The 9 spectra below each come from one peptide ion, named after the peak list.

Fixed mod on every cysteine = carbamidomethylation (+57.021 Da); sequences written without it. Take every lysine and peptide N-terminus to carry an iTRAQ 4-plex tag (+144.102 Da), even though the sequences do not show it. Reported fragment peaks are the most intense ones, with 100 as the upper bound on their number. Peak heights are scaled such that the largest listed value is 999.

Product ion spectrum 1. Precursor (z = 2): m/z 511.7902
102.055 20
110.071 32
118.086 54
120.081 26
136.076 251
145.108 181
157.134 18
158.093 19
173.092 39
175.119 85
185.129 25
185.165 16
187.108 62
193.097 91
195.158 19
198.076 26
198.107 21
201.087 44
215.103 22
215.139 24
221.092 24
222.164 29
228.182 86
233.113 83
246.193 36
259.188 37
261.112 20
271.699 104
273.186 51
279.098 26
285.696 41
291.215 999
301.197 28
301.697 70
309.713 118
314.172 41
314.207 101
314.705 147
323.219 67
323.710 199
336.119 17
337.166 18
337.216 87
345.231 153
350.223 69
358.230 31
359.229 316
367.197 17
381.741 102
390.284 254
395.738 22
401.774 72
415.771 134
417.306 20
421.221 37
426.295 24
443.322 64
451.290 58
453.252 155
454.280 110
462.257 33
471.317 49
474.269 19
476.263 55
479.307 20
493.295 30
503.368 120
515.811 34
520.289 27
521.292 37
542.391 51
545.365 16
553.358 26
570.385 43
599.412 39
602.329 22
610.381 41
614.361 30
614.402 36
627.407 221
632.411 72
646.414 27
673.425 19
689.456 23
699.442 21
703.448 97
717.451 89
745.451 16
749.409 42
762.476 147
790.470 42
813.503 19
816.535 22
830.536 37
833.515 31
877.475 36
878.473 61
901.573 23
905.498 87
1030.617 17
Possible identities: {"RGIVGYDV": "strong, 95%"}
Bond coverage: 6 of 7 | Measured neutral mass: 1021.566 Da | Residues whose order the peaks leave open: R1-G2
Peak identities: 118.086 (y1); 136.076 (Y immonium); 145.108 (whole tag); 215.103 (y2-H2O); 233.113 (y2); 285.696 (b4++); 314.207 (b5++); 358.230 (b2); 395.738 (b6++); 443.322 (a3); 453.252 (b7++); 471.317 (b3); 542.391 (a4); 553.358 (b4-NH3); 570.385 (b4); 599.412 (a5); 610.381 (b5-NH3); 627.407 (b5); 762.476 (a6); 790.470 (b6); 905.498 (b7)

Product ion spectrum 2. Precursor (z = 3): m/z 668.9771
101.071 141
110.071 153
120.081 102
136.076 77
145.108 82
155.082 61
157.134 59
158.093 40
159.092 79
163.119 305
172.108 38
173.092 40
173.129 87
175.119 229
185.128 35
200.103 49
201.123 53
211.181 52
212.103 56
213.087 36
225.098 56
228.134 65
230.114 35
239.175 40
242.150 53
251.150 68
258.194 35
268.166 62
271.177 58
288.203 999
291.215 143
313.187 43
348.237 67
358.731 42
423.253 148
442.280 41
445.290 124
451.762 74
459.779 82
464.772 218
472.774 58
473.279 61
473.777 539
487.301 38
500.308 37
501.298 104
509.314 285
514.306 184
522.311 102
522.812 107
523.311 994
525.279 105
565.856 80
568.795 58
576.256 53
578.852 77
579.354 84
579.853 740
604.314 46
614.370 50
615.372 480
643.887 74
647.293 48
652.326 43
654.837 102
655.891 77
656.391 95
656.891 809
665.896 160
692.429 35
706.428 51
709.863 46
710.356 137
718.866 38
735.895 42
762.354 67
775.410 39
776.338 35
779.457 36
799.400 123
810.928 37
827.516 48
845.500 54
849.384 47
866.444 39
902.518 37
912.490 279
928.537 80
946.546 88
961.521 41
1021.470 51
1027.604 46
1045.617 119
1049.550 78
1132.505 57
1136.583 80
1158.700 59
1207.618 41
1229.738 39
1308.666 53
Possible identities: {"MEGNAEESTLFCFAVR": "strong, 90%"}
Bond coverage: 7 of 15 | Measured neutral mass: 2003.909 Da | Residues whose order the peaks leave open: M1-N4, E7-T9, C12-V15
Peak identities: 120.081 (F immonium); 145.108 (whole tag); 158.093 (y1-NH3); 175.119 (y1); 576.256 (b4); 647.293 (b5); 652.326 (y5); 776.338 (b6); 799.400 (y6); 912.490 (y7)

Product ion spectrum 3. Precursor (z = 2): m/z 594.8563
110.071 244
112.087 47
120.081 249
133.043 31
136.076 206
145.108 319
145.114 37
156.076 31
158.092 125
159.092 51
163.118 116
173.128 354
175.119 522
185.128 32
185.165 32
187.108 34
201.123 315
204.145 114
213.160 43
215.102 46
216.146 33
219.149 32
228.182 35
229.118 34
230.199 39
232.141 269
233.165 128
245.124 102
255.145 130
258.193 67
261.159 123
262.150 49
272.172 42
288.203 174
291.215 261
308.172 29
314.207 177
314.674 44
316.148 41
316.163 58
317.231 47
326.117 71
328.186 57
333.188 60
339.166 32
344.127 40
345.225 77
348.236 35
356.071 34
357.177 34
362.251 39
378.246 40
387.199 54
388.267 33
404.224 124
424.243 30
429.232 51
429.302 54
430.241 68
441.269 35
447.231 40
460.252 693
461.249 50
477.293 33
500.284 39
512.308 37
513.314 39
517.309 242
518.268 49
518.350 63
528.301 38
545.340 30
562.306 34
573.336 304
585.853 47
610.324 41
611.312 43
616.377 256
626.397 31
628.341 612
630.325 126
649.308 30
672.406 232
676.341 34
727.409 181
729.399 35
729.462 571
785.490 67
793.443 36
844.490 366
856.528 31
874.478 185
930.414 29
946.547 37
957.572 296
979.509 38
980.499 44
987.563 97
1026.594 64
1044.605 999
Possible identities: {"SIDLVLAASR": "very strong, 99%"}
Bond coverage: 9 of 9 | Measured neutral mass: 1187.698 Da | Residues whose order the peaks leave open: none
Peak identities: 112.087 (R-NH3 immonium); 145.108 (whole tag); 158.092 (y1-NH3); 175.119 (y1); 204.145 (a1); 232.141 (b1); 245.124 (y2-NH3); 262.150 (y2); 316.163 (y3-NH3); 317.231 (a2); 328.186 (int DLV); 333.188 (y3); 345.225 (b2); 387.199 (y4-NH3); 404.224 (y4); 441.269 (int IDLV); 460.252 (b3); 500.284 (y5-NH3); 517.309 (y5); 545.340 (a4); 573.336 (b4); 585.853 (prec-H2O++); 616.377 (y6); 672.406 (b5); 729.462 (y7); 785.490 (b6); 844.490 (y8); 856.528 (b7); 957.572 (y9)

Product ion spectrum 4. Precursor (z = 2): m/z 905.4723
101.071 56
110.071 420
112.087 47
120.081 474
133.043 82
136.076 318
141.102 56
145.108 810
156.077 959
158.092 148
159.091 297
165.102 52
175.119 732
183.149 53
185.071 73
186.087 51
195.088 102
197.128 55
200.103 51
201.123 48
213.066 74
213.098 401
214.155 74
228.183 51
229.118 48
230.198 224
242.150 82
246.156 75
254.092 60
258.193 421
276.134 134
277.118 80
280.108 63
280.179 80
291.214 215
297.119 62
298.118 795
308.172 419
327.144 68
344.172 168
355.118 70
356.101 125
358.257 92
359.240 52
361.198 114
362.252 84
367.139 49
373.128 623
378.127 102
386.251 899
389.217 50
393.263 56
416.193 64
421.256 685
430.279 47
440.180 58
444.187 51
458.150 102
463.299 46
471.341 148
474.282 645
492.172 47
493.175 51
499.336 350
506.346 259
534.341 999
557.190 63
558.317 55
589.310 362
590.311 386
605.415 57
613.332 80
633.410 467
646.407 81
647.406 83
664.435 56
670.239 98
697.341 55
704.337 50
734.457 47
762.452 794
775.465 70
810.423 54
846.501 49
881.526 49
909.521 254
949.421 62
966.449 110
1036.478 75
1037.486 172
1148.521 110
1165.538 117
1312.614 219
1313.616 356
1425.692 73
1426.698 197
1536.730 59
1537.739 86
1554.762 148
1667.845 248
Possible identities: {"LQIFQANFDDLWR": "very strong, 99%"}
Bond coverage: 10 of 12 | Measured neutral mass: 1808.930 Da | Residues whose order the peaks leave open: A6-F8
Peak identities: 101.071 (Q immonium); 112.087 (R-NH3 immonium); 120.081 (F immonium); 145.108 (whole tag); 158.092 (y1-NH3); 159.091 (W immonium); 175.119 (y1); 230.198 (a1); 258.193 (b1); 344.172 (y2-NH3); 358.257 (a2); 361.198 (y2); 378.127 (int FDD); 386.251 (b2); 389.217 (int QIF); 471.341 (a3); 474.282 (y3); 492.172 (int NFDD); 499.336 (b3); 589.310 (y4); 646.407 (b4); 704.337 (y5); 1036.478 (y8)

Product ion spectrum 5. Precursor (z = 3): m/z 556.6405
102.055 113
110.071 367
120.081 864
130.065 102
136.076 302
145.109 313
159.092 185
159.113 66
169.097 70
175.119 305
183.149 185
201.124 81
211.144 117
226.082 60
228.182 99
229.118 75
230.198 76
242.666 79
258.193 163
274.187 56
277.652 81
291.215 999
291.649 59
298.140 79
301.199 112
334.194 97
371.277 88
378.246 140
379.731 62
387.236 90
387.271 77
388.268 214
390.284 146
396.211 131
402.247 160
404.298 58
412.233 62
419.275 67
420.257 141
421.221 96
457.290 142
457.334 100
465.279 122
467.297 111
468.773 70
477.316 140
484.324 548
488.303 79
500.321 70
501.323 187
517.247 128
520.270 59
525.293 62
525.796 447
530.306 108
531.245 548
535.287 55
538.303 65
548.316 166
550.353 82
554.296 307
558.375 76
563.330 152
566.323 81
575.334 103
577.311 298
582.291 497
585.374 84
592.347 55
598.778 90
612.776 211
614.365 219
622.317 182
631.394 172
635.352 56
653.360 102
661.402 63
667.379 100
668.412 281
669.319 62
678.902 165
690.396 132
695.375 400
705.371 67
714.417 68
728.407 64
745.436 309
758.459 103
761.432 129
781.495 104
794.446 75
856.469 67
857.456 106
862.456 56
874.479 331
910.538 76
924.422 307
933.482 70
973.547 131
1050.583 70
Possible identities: {"HGGWIVENFPLVR": "very strong, 99%"}
Bond coverage: 10 of 12 | Measured neutral mass: 1666.900 Da | Residues whose order the peaks leave open: H1-G3
Peak identities: 102.055 (E immonium); 110.071 (H immonium); 120.081 (F immonium); 145.109 (whole tag); 159.092 (W immonium); 175.119 (y1); 242.666 (y4++); 274.187 (y2); 291.649 (b4++); 387.271 (y3); 396.211 (b3); 467.297 (y4-NH3); 484.324 (y4); 554.296 (a4); 582.291 (b4); 614.365 (y5-NH3); 631.394 (y5); 667.379 (a5); 695.375 (b5); 728.407 (y6-NH3); 745.436 (y6); 794.446 (b6); 856.469 (y7-H2O); 857.456 (y7-NH3); 874.479 (y7); 973.547 (y8)

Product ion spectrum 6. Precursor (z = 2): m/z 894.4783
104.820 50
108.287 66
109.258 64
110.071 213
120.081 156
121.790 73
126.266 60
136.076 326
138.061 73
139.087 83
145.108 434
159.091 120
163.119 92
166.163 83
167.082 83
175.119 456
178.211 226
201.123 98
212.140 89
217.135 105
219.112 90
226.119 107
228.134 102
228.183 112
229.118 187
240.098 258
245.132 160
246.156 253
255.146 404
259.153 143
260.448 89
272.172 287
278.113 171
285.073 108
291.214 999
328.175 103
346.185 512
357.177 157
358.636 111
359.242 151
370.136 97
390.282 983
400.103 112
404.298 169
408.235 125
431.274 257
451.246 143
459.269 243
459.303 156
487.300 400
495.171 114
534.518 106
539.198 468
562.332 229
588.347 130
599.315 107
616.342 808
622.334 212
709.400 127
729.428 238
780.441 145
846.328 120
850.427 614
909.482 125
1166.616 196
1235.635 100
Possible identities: {"NSIYSGLEAFGDVK": "very strong, 99%"}
Bond coverage: 10 of 13 | Measured neutral mass: 1786.942 Da | Residues whose order the peaks leave open: S5-L7, G11-D12
Peak identities: 120.081 (F immonium); 136.076 (Y immonium); 145.108 (whole tag); 259.153 (b1); 291.214 (y1); 328.175 (b2-H2O); 346.185 (b2); 390.282 (y2); 431.274 (a3); 459.269 (b3); 487.300 (y3-H2O); 562.332 (y4); 622.334 (b4); 709.400 (y5); 780.441 (y6); 909.482 (y7); 1166.616 (y10)

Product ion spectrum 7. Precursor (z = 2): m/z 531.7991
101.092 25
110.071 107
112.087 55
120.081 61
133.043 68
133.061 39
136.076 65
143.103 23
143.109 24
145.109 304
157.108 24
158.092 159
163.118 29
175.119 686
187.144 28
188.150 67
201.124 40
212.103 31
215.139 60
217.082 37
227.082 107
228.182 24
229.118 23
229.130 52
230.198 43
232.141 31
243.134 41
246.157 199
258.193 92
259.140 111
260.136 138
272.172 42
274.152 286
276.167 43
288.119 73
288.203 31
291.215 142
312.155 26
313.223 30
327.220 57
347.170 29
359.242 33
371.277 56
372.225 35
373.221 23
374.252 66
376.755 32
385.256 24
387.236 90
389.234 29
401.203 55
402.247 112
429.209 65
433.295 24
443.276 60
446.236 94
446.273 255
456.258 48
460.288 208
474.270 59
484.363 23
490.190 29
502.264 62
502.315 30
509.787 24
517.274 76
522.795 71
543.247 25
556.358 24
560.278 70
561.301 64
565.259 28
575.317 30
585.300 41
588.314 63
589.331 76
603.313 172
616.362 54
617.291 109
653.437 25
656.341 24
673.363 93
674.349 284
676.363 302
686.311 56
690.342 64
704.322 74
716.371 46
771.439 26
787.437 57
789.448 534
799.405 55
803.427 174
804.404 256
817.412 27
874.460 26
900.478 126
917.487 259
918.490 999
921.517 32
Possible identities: {"ELSEALTR": "very strong, 99%"}
Bond coverage: 7 of 7 | Measured neutral mass: 1061.584 Da | Residues whose order the peaks leave open: none
Peak identities: 112.087 (R-NH3 immonium); 145.109 (whole tag); 157.108 (y1-H2O); 158.092 (y1-NH3); 175.119 (y1); 246.157 (a1); 259.140 (y2-NH3); 274.152 (b1); 276.167 (y2); 288.119 (int SEA); 359.242 (a2); 372.225 (y3-NH3); 387.236 (b2); 401.203 (int LSEA); 446.273 (a3); 456.258 (b3-H2O); 460.288 (y4); 474.270 (b3); 522.795 (prec-H2O++); 575.317 (a4); 585.300 (b4-H2O); 589.331 (y5); 603.313 (b4); 656.341 (b5-H2O); 674.349 (b5); 676.363 (y6); 771.439 (y7-H2O); 787.437 (b6); 789.448 (y7)

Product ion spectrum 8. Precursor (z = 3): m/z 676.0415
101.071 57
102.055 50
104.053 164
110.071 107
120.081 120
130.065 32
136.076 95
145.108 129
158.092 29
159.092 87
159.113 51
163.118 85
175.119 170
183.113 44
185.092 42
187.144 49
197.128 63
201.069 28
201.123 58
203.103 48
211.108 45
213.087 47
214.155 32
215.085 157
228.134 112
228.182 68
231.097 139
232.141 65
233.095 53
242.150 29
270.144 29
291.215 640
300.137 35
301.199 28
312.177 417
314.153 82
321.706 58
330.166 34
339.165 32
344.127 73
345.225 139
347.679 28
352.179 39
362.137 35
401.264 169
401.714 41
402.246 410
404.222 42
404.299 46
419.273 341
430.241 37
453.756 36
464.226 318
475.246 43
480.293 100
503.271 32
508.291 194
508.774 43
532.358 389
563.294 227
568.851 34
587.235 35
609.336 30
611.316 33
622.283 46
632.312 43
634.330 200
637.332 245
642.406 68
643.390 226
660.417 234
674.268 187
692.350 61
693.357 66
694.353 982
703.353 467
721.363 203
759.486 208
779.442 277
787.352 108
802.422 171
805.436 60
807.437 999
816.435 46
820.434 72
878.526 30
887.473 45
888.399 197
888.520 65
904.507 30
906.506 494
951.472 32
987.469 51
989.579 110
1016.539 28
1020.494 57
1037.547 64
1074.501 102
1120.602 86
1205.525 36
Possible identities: {"SLYEGLVMTEVQIQK": "very strong, 99%"}
Bond coverage: 14 of 14 | Measured neutral mass: 2025.103 Da | Residues whose order the peaks leave open: none
Peak identities: 101.071 (Q immonium); 102.055 (E immonium); 104.053 (M immonium); 136.076 (Y immonium); 145.108 (whole tag); 203.103 (int TE-CO); 213.087 (int TE-H2O); 214.155 (int QI-CO); 215.085 (int MT-H2O); 228.134 (int VQ); 231.097 (int TE); 232.141 (b1); 233.095 (int MT); 242.150 (int QI); 291.215 (y1); 330.166 (int TEV); 344.127 (int MTE-H2O); 345.225 (b2); 362.137 (int MTE); 401.264 (y2-H2O); 402.246 (y2-NH3); 419.273 (y2); 480.293 (a3); 508.291 (b3); 532.358 (y3); 609.336 (a4); 637.332 (b4); 642.406 (y4-H2O); 643.390 (y4-NH3); 660.417 (y4); 694.353 (b5); 759.486 (y5); 779.442 (a6); 807.437 (b6); 888.520 (y6); 906.506 (b7); 989.579 (y7); 1037.547 (b8)

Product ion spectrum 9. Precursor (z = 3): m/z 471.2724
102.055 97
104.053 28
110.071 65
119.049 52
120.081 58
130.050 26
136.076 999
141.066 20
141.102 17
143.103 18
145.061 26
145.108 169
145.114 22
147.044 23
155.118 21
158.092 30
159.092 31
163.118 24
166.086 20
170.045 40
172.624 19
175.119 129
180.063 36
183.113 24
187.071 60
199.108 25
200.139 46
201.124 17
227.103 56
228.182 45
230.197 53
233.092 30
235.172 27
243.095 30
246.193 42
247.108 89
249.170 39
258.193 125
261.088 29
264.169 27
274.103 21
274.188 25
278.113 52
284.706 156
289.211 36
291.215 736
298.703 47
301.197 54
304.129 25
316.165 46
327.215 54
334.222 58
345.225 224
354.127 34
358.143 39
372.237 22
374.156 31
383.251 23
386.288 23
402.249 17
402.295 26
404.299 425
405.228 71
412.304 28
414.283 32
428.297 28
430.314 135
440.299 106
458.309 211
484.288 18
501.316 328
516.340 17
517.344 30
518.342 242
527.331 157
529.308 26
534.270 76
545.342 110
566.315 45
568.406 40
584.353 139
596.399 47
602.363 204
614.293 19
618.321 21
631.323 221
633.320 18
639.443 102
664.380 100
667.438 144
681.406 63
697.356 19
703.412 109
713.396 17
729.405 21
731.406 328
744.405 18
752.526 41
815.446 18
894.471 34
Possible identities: {"LSISGEYNLK": "very strong, 99%"}
Bond coverage: 9 of 9 | Measured neutral mass: 1410.795 Da | Residues whose order the peaks leave open: none
Peak identities: 102.055 (E immonium); 136.076 (Y immonium); 145.061 (int SG); 145.108 (whole tag); 183.113 (int SI-H2O); 187.071 (int GE); 201.124 (int SI); 230.197 (a1); 258.193 (b1); 274.103 (int SGE); 274.188 (y1-NH3); 278.113 (int YN); 291.215 (y1); 327.215 (b2-H2O); 345.225 (b2); 386.288 (y2-H2O); 404.299 (y2); 430.314 (a3); 440.299 (b3-H2O); 458.309 (b3); 501.316 (y3-NH3); 517.344 (a4); 518.342 (y3); 527.331 (b4-H2O); 545.342 (b4); 584.353 (b5-H2O); 602.363 (b5); 664.380 (y4-NH3); 681.406 (y4); 703.412 (a6); 713.396 (b6-H2O); 731.406 (b6); 894.471 (b7)

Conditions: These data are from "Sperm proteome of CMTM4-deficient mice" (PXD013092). Material from Mus musculus was analysed. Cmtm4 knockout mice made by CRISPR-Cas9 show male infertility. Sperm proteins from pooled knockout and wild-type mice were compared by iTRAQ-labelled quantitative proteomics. Sample conditions: material: sperm; itraq mix: Cmtm4 knockout and wild type. The proteins were cleaved with trypsin. Acquisition was done on Q Exactive.